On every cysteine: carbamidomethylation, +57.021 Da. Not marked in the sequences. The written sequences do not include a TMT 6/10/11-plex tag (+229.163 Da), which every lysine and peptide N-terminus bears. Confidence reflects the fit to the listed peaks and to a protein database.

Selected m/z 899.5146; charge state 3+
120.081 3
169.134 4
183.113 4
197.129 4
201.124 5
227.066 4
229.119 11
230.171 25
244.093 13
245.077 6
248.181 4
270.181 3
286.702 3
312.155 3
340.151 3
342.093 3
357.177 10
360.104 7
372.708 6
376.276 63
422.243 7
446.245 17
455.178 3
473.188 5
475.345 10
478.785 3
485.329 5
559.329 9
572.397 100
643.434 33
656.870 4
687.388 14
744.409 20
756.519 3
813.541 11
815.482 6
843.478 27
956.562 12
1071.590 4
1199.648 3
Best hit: TDIQGVIDQLDEDLVGLAPVK
Confidence: very high, 99%
Alternative assignments: nothing close
PTMs: only the fixed ones; Calculated mass: 2695.5050 Da; Share of listed intensity explained: 91%; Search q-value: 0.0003; Species: Emiliania huxleyi; Measured neutral mass: 2695.522 Da
Peak identities: 376.28 (y1), 475.35 (y2), 572.40 (y3), 286.70 (y3^2+), 643.43 (y4), 756.52 (y5), 813.54 (y6), 446.25 (b2), 559.33 (b3), 687.39 (b4), 744.41 (b5), 843.48 (b6), 956.56 (b7), 1071.59 (b8), 1199.65 (b9), 815.48 (a6), 169.13 (int PV-28), 197.13 (int PV), 201.12 (int DI-28), 227.07 (int DE-18), 229.12 (int DI), 244.09 (int DQ), 245.08 (int DE), 270.18 (int GVI), 342.09 (int DED-18), 357.18 (int DIQ), 360.10 (int DED), 473.19 (int LDED), 230.17 (cleaved tag)

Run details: Source species: Emiliania huxleyi. Proteins were cut into peptides with trypsin. Instrument: Q Exactive HF (fragmentation by HCD).